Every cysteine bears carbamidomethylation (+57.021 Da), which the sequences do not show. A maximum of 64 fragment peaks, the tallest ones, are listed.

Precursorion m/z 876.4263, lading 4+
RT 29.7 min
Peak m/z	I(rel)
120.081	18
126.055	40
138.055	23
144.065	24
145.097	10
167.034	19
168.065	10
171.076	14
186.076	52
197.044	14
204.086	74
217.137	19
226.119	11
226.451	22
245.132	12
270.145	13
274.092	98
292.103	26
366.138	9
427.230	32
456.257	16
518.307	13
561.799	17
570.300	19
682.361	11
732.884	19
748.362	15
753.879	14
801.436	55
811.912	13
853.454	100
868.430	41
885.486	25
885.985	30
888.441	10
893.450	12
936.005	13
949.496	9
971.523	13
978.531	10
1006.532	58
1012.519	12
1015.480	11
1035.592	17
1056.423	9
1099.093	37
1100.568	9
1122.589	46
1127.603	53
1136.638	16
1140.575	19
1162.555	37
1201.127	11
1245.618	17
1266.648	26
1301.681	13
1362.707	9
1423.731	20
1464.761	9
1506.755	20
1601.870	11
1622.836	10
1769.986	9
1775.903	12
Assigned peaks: none
Peptide call: no confident match

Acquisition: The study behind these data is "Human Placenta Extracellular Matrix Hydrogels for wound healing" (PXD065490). organism=Homo sapiens. Conditions of this sample: material: decellularized placental extracellular matrix. For digestion, trypsin was used. Instrument used: Orbitrap Exploris 480.